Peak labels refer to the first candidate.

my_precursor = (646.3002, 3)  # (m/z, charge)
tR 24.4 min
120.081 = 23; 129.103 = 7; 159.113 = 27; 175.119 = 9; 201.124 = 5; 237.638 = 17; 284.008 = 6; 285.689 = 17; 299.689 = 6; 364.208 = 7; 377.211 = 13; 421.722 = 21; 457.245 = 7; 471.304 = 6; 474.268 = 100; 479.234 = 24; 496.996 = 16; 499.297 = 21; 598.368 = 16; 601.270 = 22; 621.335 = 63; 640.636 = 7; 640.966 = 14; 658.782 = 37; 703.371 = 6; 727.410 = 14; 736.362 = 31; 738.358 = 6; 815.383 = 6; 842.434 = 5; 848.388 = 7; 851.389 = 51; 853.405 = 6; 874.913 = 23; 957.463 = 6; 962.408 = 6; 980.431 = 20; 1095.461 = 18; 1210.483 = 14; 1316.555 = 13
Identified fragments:
| m/z | ion |
|---|---|
| 120.08 | imm(F) |
| 175.12 | y1 |
| 237.64 | y4++ |
| 299.69 | b5++ |
| 364.21 | b6++ |
| 377.21 | y3 |
| 421.72 | b7++ |
| 457.25 | y4-NH3 |
| 471.30 | a4 |
| 474.27 | y4 |
| 479.23 | b8++ |
| 499.30 | b4 |
| 598.37 | b5 |
| 601.27 | b10++ |
| 621.34 | y5 |
| 658.78 | b11++ |
| 727.41 | b6 |
| 736.36 | y6 |
| 842.43 | b7 |
| 851.39 | y7 |
| 957.46 | b8 |
| 980.43 | y8 |
| 1095.46 | y9 |
| 1210.48 | y10 |
| 1316.56 | b11 |
Proposed sequence: RDKVVEDDEDDFPTTR, almost certain, 99%
Backbone bonds with an ion: 11 of 15 | From protein: Ceramide transfer protein (CERT1, Q9Y5P4) | Protein's organism: Homo sapiens | Measured neutral mass: 1935.879 Da | Residues the ladder does not order: R1-V4

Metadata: Species sampled: Homo sapiens. The fragments were produced by HCD.